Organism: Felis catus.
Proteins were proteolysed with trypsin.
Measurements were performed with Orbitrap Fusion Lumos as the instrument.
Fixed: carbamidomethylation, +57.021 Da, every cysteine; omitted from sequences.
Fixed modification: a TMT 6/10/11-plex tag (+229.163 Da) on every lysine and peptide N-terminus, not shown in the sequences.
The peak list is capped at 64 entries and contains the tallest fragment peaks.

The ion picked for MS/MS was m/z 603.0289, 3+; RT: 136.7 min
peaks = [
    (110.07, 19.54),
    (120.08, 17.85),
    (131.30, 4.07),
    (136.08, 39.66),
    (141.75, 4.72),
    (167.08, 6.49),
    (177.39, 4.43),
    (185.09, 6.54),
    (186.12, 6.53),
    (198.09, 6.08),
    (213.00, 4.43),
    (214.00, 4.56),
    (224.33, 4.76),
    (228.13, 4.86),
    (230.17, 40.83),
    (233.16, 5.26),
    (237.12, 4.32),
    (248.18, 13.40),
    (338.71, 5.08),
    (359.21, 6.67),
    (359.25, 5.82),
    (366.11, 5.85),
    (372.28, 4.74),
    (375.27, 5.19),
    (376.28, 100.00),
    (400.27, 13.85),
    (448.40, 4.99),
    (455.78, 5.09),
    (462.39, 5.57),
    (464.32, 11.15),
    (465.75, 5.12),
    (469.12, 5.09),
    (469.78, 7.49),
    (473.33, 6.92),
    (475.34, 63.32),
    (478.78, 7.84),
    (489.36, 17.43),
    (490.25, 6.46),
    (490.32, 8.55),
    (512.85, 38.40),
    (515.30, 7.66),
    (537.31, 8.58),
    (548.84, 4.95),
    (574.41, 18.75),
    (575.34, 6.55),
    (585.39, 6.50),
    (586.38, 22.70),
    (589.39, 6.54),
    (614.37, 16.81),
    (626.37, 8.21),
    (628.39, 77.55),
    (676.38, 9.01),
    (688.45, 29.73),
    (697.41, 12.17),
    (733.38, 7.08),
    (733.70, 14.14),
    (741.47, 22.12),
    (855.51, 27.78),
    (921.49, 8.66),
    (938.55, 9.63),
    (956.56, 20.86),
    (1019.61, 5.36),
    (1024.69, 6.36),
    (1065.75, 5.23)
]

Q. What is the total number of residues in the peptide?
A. Length: 12 residues.

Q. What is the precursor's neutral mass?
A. In daltons, 1806.065, from (m/z − 1.00728) × 3.

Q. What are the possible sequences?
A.
1. GILDLNTYNVVK [99%]

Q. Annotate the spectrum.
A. 136.08 -> immonium Y; 228.13 -> internal LN; 230.17 -> intact tag; 359.25 -> y1-NH3+; 372.28 -> a2+; 376.28 -> y1+; 400.27 -> b2+; 475.34 -> y2+; 574.41 -> y3+; 628.39 -> b4+; 688.45 -> y4+; 741.47 -> b5+; 855.51 -> b6+; 938.55 -> b7-H2O+; 956.56 -> b7+